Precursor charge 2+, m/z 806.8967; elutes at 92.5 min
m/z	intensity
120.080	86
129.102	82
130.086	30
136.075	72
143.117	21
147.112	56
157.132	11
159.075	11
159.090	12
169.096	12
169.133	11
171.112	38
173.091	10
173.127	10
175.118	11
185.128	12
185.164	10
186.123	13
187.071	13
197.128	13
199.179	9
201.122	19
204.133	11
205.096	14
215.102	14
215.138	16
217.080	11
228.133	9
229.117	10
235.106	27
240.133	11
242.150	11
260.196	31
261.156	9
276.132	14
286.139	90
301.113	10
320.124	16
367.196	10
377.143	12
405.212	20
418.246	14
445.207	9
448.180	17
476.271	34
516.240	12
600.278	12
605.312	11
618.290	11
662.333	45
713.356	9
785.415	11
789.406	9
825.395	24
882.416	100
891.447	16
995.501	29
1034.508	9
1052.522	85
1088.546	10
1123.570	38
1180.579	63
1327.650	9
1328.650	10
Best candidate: LGDFGAGLGYGQ(deam)SELK (99%)
PTMs: deamidation on Q12
Calculated monoisotopic mass: 1611.7781 Da
Bond coverage: 12 of 15
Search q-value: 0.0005
Annotation:
- 120.080: Imm-F
- 129.102: y1-H2O
- 130.086: y1-NH3
- 136.075: Imm-Y
- 143.117: a2
- 147.112: y1
- 159.075: int. GQ(deam)-CO
- 171.112: b2
- 187.071: int. GQ(deam)
- 205.096: int. FG
- 217.080: int. Q(deam)S
- 228.133: int. GLG
- 242.150: int. AGL
- 260.196: y2
- 276.132: int. FGA
- 286.139: b3
- 320.124: int. GDF
- 377.143: int. GDFG
- 476.271: y4
- 600.278: b7-H2O
- 605.312: y5
- 618.290: b7
- 662.333: y6
- 713.356: b8-H2O
- 825.395: y7
- 882.416: y8
- 995.501: y9
- 1034.508: y10-H2O
- 1052.522: y10
- 1180.579: y12
- 1327.650: y13
- 1328.650: y13+i

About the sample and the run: Protease: trypsin. Spectra from Q Exactive Plus, fragmentation method HCD.